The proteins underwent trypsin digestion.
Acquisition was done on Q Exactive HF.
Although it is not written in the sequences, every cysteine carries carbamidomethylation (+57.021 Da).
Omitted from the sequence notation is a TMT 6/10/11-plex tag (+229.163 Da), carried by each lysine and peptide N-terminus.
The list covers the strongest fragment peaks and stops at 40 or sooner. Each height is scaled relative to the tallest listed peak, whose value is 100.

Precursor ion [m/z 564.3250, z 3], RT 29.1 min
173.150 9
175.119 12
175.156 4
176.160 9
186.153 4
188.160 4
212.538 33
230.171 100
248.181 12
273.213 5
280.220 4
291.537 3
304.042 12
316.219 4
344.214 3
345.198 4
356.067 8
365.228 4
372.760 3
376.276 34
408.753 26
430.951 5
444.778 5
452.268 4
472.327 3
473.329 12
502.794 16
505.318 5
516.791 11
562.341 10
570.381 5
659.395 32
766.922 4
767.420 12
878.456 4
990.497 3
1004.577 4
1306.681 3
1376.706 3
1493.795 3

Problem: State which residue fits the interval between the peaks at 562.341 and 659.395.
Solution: gap=97.054; residue=proline (P); residue mass=97.053

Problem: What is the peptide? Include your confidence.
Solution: NKDSEPGEK
Assignment confidence: 99%

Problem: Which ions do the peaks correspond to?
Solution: whole tag 230.171 | a1 316.219 | b1 344.214 | y1 376.276 | b3^2+ 408.753 | b4^2+ 452.268 | y2 505.318 | b5^2+ 516.791 | y3 562.341 | y4 659.395 | y7 990.497